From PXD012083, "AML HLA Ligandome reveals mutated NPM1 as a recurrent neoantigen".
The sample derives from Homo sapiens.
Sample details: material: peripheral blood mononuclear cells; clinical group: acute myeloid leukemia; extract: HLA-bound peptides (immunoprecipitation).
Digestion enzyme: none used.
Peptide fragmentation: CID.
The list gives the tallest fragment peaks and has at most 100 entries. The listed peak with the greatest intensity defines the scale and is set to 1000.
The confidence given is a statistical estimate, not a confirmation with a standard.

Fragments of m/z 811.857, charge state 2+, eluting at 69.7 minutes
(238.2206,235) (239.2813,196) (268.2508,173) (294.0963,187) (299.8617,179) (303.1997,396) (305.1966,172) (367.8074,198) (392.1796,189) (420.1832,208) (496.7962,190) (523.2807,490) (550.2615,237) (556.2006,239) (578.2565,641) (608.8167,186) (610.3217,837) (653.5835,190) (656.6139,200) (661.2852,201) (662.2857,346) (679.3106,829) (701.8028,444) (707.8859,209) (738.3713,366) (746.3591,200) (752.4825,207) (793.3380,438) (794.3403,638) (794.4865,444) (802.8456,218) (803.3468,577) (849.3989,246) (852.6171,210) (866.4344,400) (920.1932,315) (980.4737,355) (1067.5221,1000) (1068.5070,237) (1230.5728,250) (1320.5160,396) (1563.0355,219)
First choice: GYGDYSNQQSGYGKV (almost certain)
Mods: none; Formula: C70H99N19O26; Share of listed intensity explained: 44%; Bond coverage: 9 of 14; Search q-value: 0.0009; Protein match: Heterogeneous nuclear ribonucleoprotein D0 (HNRNPD, Q14103); Species: Homo sapiens
Fragment ions:
303.20,y3
523.28,y5
610.32,y6
738.37,y7
866.43,y8
980.47,y9
1067.52,y10
1230.57,y11
701.80,y13^2
556.20,b5
1320.52,b12
849.40,y8-NH3
802.85,p-H2O^2
803.35,p-NH3^2